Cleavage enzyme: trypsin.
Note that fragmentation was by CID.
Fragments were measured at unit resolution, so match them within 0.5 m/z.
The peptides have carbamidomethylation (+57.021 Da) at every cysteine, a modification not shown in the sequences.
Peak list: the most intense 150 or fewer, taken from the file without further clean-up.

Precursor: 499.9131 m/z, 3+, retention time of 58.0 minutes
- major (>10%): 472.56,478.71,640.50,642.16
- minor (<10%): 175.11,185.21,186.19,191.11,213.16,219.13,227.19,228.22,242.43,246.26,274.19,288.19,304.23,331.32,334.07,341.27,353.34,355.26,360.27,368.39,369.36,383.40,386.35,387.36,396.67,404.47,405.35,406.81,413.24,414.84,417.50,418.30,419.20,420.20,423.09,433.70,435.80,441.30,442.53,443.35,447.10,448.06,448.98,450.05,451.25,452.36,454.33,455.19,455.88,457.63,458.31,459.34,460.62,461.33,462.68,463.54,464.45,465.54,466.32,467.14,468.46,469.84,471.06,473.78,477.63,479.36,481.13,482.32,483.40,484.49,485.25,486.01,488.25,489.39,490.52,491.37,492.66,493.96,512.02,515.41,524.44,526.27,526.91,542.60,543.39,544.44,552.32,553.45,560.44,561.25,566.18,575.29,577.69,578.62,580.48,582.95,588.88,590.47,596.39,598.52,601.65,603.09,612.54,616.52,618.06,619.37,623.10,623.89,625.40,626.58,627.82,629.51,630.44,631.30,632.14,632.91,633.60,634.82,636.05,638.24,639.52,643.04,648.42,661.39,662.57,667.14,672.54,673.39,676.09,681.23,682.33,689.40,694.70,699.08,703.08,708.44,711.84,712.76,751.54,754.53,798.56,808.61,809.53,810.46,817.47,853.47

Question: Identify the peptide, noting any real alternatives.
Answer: M[+15.9949]ADLLEKETFER
Certainty: confident, 99%

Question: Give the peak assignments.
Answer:
405.35: y6++
451.25: y3
452.36: y3 iso1
469.84: y7++
526.27: y8++
552.32: y4
553.45: y4 iso1
582.95: y9++
640.50: y10++
676.09: y11++
681.23: y5
682.33: y5 iso1

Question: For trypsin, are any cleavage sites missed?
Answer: The chain stayed uncut after K7, which makes 1.

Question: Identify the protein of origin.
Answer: Adenylosuccinate synthetase (purA, P65884), residues 147 to 158.

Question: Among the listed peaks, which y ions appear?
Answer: y3, y4, y5, y6, y7, y8, y9, y10 and y11.

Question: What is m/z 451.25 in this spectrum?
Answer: At m/z 451.25 the ion is y3, which denotes the last 3 residues (FER), charge 1+.